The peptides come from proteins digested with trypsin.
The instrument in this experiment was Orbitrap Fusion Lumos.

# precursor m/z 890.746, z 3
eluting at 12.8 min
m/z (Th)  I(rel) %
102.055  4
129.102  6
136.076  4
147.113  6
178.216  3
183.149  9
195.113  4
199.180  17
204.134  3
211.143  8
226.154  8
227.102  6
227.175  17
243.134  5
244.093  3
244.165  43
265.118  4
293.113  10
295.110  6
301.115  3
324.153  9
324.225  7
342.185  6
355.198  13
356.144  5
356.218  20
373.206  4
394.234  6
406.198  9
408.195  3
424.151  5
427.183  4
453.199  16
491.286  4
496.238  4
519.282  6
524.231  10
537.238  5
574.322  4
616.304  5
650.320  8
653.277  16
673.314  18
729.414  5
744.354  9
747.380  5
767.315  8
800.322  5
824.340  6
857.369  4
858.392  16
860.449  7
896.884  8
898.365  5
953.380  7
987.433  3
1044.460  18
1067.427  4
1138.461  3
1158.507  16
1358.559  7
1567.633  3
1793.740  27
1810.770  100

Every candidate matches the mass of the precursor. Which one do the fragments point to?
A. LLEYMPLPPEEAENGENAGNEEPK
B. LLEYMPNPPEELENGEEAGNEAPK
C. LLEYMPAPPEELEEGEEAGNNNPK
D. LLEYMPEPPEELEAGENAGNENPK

A: LLEYMPLPPEEAENGENAGNEEPK. In terms of matched b and y ions, the counts are 19 for A, 8 for B, 8 for C and 7 for D.

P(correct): 99%
Marked peaks: {"1810.770": "y17", "244.165": "y2", "1793.740": "y17-NH3", "356.218": "b3", "1044.460": "y10", "673.314": "y6", "199.180": "a2", "227.175": "b2", "653.277": "internal-PPEEAE", "858.392": "y8", "453.199": "internal-PPEE", "1158.507": "y11", "355.198": "y3-H2O", "293.113": "internal-EY", "524.231": "internal-PPEEA", "744.354": "y7", "406.198": "internal-LEY", "183.149": "internal-PL-CO", "324.153": "internal-PPE", "226.154": "y2-H2O", "650.320": "b5", "896.884": "y17-H2O^2+", "211.143": "internal-PL", "1358.559": "y13", "860.449": "b7", "519.282": "b4", "147.113": "y1", "342.185": "internal-MPL", "295.110": "internal-YM", "129.102": "y1-H2O", "227.102": "internal-PE", "243.134": "internal-LE", "424.151": "internal-EYM", "356.144": "internal-PEE", "747.380": "b6", "616.304": "y5", "800.322": "y15-NH3^2+", "537.238": "internal-LEYM", "373.206": "y3", "857.369": "y16^2+", "491.286": "a4", "265.118": "internal-EY-CO", "136.076": "Y immonium", "102.055": "E immonium", "195.113": "internal-PP", "427.183": "internal-PEEA", "987.433": "y9", "301.115": "internal-ENG", "244.093": "internal-EN"}